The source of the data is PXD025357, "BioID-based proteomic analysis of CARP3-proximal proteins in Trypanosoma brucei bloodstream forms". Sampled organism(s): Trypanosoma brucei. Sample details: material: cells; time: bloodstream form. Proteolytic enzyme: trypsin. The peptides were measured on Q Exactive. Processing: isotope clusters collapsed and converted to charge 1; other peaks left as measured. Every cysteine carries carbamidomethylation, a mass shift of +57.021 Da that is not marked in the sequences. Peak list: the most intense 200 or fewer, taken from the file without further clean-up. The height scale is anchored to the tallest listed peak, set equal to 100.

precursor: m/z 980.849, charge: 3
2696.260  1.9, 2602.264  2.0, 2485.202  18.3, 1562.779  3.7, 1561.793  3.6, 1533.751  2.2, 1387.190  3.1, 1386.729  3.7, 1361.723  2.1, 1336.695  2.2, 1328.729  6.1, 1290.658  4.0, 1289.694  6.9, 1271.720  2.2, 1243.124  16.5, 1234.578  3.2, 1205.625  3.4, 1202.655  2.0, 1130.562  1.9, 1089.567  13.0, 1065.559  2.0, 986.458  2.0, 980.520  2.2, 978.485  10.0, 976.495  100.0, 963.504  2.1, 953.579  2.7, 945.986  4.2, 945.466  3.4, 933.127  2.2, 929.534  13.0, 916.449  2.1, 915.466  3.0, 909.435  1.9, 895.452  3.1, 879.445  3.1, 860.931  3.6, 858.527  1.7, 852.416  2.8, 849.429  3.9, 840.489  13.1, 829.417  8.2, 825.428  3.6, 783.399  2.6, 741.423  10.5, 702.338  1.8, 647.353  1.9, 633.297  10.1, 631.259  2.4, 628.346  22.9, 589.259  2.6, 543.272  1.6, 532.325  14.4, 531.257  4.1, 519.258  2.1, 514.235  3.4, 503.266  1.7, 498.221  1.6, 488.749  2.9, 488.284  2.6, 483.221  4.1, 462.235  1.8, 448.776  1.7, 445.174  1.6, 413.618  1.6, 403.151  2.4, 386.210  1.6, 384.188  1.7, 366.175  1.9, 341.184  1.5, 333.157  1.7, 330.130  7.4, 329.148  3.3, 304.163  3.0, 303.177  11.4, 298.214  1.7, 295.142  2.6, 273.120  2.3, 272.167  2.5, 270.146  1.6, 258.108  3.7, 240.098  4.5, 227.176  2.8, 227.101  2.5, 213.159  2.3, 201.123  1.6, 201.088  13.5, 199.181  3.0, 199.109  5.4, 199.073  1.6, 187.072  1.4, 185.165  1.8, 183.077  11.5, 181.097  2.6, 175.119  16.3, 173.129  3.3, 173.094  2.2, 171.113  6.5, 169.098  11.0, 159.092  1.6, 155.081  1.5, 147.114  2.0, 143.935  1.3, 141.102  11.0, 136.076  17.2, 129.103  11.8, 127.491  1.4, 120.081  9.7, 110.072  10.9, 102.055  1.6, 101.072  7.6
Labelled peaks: 175.119 -> y_1, 532.325 -> y_4, 647.353 -> y_5, 879.445 -> y_7, 976.495 -> y_8, 488.749 -> y_8^2, 1089.567 -> y_9, 1202.655 -> y_10, 1289.694 -> y_11, 1561.793 -> y_14, 1386.729 -> y_25^2, 169.098 -> b_2, 270.146 -> b_3, 384.188 -> b_4, 531.257 -> b_5, 366.175 -> b_4-H2O, 514.235 -> b_5-NH3, 1361.723 -> b_13-H2O, 860.931 -> b_17-H2O^2, 141.102 -> a_2, 273.120 -> internal NSA, 333.157 -> internal NFA, 445.174 -> internal PTMD, 110.072 -> H immonium, 120.081 -> F immonium
Possible peptides:
- APTNFASVLIDHLNSASLIPTMDLFPR: very high
Chemical formula: C133H210N34O39S
Calculated monoisotopic mass: 2939.5215 Da
Bonds covered: 13 of 26
Species: Trypanosoma brucei